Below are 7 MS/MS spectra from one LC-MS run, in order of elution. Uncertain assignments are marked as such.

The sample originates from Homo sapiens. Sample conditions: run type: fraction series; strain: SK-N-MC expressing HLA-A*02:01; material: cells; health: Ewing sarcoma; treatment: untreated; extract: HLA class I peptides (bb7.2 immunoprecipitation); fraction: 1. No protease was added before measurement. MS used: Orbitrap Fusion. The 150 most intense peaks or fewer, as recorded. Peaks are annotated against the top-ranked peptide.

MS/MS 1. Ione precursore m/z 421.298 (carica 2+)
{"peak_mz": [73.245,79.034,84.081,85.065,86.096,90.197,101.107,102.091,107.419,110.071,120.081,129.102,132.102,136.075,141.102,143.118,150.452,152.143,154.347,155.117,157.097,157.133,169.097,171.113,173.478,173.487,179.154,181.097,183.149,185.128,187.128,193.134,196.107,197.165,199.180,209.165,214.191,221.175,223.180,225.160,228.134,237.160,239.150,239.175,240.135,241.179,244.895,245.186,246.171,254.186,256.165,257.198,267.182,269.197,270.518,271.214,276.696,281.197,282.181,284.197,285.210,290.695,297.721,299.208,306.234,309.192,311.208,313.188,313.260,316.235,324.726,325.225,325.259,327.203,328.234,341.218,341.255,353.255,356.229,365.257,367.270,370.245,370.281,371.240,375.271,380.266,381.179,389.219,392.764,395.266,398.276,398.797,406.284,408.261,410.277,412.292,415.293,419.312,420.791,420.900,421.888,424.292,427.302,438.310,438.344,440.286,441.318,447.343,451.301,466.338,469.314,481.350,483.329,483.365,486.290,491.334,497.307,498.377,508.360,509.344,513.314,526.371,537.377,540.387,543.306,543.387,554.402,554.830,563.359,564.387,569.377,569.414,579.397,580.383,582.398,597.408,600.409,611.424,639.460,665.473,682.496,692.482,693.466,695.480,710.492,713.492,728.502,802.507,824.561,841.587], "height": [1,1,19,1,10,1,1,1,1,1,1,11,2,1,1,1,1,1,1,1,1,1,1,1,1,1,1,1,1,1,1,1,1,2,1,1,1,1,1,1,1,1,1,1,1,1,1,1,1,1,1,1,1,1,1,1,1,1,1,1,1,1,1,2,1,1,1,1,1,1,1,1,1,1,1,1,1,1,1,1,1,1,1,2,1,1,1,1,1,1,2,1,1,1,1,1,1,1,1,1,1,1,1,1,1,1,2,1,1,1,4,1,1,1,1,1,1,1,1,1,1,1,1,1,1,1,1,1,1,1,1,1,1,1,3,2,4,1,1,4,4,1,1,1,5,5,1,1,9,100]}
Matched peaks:
- 84.08: Imm-K-17
- 86.10: Imm-L/I
- 101.11: a1
- 132.10: y1
- 214.19: a2
- 225.16: b2-17
- 245.19: y2
- 271.21: a3
- 281.20: b3-18
- 282.18: b3-17
- 290.70: b6-17^2
- 299.21: b3
- 410.28: b4-17
- 412.29: precursor-18^2
- 415.29: y4
- 427.30: b4
- 498.38: a5
- 508.36: b5-18
- 509.34: b5-17
- 526.37: b5
- 543.39: y5
- 569.41: a6
- 579.40: b6-18
- 580.38: b6-17
- 597.41: b6
- 600.41: y6
- 682.50: a7
- 692.48: b7-18
- 693.47: b7-17
- 710.49: b7
- 713.49: y7
- 841.59: precursor
Best hit: KLGKVALI - about even; else KLKNLIL - less likely; else KILNKIL - less likely

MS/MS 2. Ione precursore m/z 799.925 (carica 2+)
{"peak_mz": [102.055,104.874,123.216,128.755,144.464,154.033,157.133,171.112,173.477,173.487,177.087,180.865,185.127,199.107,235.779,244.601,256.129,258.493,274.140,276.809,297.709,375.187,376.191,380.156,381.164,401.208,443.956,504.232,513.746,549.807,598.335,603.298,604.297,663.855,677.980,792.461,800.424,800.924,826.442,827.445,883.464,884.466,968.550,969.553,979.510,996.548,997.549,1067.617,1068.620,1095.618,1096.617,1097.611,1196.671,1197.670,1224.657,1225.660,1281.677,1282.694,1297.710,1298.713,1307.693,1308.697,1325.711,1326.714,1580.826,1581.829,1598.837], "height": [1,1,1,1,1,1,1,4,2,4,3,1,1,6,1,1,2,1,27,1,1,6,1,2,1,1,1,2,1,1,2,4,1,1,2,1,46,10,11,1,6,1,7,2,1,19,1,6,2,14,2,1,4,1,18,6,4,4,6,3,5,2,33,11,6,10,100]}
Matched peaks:
- 102.06: Imm-E
- 157.13: a2
- 171.11: GL internal
- 177.09: y2
- 185.13: b2
- 199.11: TP internal
- 256.13: y3-18
- 274.14: y3
- 375.19: y4
- 376.19: y4 isotope
- 504.23: y5
- 598.34: b5
- 603.30: y6
- 604.30: y6 isotope
- 826.44: b7
- 827.45: b7 isotope
- 883.46: b8
- 884.47: b8 isotope
- 968.55: a9
- 969.55: a9 isotope
- 979.51: b9-17
- 996.55: b9
- 997.55: b9 isotope
- 1067.62: a10
- 1068.62: a10 isotope
- 1095.62: b10
- 1096.62: b10 isotope
- 1097.61: b10 2nd isotope
- 1196.67: a11
- 1197.67: a11 isotope
- 1224.66: b11
- 1225.66: b11 isotope
- 1297.71: a12
- 1298.71: a12 isotope
- 1307.69: b12-18
- 1308.70: b12-18 isotope
- 1325.71: b12
- 1326.71: b12 isotope
- 1598.84: precursor
Best hit: ALQERLDGLVETPTG - almost certain
Modifications: none; Protein's organism: Homo sapiens

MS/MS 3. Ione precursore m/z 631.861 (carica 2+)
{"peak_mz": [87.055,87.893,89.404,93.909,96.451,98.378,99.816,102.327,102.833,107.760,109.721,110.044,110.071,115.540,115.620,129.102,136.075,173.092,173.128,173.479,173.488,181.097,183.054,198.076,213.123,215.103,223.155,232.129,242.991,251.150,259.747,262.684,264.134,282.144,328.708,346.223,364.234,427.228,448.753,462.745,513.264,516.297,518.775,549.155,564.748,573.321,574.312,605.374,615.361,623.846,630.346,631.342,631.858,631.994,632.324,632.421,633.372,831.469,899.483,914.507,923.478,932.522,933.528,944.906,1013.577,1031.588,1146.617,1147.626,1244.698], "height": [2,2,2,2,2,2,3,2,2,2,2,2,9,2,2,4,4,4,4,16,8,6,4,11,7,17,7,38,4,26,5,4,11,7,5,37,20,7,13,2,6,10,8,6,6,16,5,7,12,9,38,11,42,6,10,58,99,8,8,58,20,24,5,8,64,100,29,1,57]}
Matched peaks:
- 87.06: Imm-N
- 110.07: Imm-H
- 173.09: TA internal
- 215.10: y2-17
- 223.16: a2
- 232.13: y2
- 251.15: b2
- 346.22: b3-18
- 364.23: b3
- 513.26: PTTVN internal
- 516.30: b10^2
- 573.32: b11^2
- 615.36: b6-18
- 631.86: precursor^2
- 831.47: b8
- 899.48: y9
- 914.51: b9-18
- 932.52: b9
- 933.53: b9 isotope
- 1013.58: b10-18
- 1031.59: b10
Best hit: HLLPTAPTTVNV - highly likely
Modifications: none; Protein's organism: Homo sapiens

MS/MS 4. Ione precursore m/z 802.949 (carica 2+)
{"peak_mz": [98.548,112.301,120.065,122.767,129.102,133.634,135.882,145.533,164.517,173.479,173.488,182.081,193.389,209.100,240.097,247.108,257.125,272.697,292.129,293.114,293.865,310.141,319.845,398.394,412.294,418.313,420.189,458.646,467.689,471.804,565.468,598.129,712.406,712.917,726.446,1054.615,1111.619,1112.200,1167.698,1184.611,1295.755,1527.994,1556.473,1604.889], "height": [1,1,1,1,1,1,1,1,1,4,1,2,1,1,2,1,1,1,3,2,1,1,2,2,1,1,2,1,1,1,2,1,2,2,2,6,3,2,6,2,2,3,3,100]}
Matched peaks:
- 182.08: y1
- 292.13: y2-18
- 293.11: y2-17
- 310.14: y2
- 420.19: y3-18
- 712.41: b13^2
- 726.45: b6
- 1054.62: b10
- 1167.70: b11
- 1295.76: b12
- 1604.89: precursor
Best hit: KLLEELGTGLIQQY - highly likely
Modifications: none; Protein's organism: Homo sapiens

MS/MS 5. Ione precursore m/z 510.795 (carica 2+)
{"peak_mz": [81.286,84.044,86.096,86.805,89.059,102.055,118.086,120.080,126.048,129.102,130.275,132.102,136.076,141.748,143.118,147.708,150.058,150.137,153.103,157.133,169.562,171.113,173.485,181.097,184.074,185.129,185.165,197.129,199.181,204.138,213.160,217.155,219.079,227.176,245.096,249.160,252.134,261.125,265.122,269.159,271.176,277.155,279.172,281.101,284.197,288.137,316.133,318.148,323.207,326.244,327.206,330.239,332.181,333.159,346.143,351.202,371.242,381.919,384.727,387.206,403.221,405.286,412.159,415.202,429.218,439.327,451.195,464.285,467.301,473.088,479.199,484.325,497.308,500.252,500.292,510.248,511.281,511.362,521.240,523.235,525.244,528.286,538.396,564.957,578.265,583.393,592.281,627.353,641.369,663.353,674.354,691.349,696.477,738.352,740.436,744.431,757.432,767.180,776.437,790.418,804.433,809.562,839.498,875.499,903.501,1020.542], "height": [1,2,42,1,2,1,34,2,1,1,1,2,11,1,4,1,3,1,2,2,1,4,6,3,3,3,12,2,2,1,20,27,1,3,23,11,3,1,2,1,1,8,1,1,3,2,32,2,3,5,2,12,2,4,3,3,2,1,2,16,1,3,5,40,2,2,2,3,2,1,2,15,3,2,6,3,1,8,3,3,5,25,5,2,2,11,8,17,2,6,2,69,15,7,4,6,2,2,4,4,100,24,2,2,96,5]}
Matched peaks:
- 86.10: Imm-L/I
- 118.09: y1
- 136.08: Imm-Y
- 143.12: AV-28 internal
- 171.11: AV internal
- 185.17: VI-28 internal
- 213.16: VI internal
- 217.16: y2
- 219.08: M[Oxidation]A internal
- 245.10: PM[Oxidation] internal
- 249.16: a2
- 277.16: b2
- 284.20: AVI internal
- 316.13: PM[Oxidation]A internal
- 318.15: M[Oxidation]AV internal
- 330.24: y3
- 415.20: PM[Oxidation]AV internal
- 429.22: LPM[Oxidation]A internal
- 521.24: b4
- 528.29: b5-64
- 592.28: b5
- 627.35: b6-64
- 663.35: a6
- 691.35: b6
- 740.44: b7-64
- 744.43: y7
- 776.44: a7
- 804.43: b7
- 839.50: b8-64
- 903.50: b8
Best hit: YLPM[Oxidation]AVIVV - highly likely
Modifications: oxidation on M4; Protein's organism: Homo sapiens

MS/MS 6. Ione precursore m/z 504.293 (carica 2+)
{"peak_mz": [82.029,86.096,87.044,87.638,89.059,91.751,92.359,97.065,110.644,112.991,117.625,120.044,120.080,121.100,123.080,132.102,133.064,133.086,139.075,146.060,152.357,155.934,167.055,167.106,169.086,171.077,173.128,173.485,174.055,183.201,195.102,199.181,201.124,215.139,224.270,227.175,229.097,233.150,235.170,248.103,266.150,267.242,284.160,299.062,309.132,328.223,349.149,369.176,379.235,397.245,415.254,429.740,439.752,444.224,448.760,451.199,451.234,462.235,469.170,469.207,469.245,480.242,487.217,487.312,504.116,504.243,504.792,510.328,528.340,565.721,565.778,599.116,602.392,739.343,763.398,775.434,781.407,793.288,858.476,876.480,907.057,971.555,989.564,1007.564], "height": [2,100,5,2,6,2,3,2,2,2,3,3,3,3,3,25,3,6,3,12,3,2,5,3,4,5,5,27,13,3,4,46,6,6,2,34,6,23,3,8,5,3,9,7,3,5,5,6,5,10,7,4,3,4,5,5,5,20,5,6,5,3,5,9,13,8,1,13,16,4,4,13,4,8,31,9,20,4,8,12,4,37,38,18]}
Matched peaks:
- 86.10: Imm-L/I
- 120.08: Imm-F
- 132.10: y1
- 199.18: a2
- 227.18: b2
- 328.22: b3
- 349.15: SNF internal
- 397.25: b4-18
- 415.25: b4
- 462.24: NFSI internal
- 763.40: b7
- 781.41: y7
- 858.48: b8-18
- 876.48: b8
Best hit: LLTSNFSIL - more likely than not; else TVTIGFGVTL - less likely

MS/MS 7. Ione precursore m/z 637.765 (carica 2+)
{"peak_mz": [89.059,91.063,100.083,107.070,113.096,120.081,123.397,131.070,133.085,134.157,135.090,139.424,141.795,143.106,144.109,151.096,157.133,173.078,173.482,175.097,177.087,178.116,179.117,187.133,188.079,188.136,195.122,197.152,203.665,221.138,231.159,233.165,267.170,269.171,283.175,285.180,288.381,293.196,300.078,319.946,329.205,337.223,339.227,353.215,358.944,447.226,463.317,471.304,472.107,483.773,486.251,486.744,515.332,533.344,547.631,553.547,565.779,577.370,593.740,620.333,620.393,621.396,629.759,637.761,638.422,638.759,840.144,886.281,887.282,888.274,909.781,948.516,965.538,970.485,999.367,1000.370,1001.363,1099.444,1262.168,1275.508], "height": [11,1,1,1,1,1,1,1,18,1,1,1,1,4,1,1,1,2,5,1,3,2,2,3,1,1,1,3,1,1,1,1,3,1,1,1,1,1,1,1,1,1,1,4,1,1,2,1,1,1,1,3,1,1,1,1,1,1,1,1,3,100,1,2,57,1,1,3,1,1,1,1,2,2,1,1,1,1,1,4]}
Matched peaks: no ion series assigned
Best hit: unassigned